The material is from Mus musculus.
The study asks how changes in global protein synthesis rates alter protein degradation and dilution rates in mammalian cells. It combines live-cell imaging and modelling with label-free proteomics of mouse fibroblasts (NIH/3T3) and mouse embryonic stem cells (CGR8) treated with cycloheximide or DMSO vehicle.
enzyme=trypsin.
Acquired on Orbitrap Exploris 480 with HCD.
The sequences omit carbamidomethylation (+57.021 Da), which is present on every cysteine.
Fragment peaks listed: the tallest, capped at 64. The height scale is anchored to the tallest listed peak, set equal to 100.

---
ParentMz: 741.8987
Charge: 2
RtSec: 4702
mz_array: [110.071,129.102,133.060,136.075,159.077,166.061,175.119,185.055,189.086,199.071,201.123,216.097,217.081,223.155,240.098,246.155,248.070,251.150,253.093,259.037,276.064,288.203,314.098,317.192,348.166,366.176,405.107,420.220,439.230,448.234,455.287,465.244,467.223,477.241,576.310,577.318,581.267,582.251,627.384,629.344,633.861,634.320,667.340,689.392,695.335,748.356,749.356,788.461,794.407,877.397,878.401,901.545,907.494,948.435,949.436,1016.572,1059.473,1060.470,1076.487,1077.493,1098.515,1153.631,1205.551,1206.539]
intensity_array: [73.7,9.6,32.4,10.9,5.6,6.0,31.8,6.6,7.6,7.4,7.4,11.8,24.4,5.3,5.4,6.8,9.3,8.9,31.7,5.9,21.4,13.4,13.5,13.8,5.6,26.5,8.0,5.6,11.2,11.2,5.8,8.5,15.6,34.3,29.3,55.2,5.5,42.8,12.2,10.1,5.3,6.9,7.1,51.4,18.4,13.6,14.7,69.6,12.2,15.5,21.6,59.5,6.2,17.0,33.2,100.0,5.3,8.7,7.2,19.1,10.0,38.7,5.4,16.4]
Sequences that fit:
- SQ(deam)IHDIVLVGGSTR | 0.98
PTMs: deamidation on Q2
Precursor error: -0.6 ppm
Explained intensity: 65%
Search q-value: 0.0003
Protein match: Heat shock cognate 71 kDa protein (Hspa8, P63017)
Measured neutral mass: 1481.783 Da
Order taken from the database: S1-Q2, G11-T13
Annotation: 110.071 Imm-H, 175.119 y1, 189.086 a2, 199.071 b2-H2O, 217.081 b2, 223.155 internal-IH-CO, 251.150 internal-IH, 253.093 internal-HD, 366.176 internal-IHD, 420.220 y4, 439.230 a4, 465.244 internal-HDIV, 467.223 b4, 477.241 y5, 576.310 y6, 577.318 y11^2+, 582.251 b5, 633.861 y12^2+, 667.340 a6, 689.392 y7, 695.335 b6, 788.461 y8, 794.407 b7, 901.545 y9, 907.494 b8, 1016.572 y10, 1153.631 y11